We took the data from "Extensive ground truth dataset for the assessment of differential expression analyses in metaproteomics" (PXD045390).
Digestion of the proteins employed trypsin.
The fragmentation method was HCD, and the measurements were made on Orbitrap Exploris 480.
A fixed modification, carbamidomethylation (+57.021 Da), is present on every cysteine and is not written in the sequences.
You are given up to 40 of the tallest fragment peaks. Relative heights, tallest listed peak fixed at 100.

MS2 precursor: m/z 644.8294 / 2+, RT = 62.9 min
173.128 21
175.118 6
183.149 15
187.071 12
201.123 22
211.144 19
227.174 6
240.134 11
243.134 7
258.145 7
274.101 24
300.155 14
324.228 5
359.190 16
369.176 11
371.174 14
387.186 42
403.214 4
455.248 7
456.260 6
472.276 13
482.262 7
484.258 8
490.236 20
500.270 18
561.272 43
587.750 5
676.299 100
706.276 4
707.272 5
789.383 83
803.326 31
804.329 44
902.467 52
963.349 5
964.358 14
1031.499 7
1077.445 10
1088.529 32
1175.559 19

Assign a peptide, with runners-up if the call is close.
LSGELLDASNNR (secure, 99%)

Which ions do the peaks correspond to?
173.128 -> a2, 175.118 -> y1, 187.071 -> internal GE, 201.123 -> b2, 227.174 -> internal LL, 240.134 -> b3-18, 243.134 -> internal EL, 258.145 -> b3, 274.101 -> internal SGE, 300.155 -> internal GEL, 359.190 -> a4, 369.176 -> b4-18, 387.186 -> b4, 472.276 -> a5, 482.262 -> b5-18, 490.236 -> y4, 500.270 -> b5, 561.272 -> y5, 676.299 -> y6, 789.383 -> y7, 902.467 -> y8, 1088.529 -> y10, 1175.559 -> y11
Further peaks fit a co-eluting peptide: LPLCPPCGGCR (2+), giving 211.144 -> b2, 324.228 -> b3, 484.258 -> b4, 706.276 -> y6, 803.326 -> y7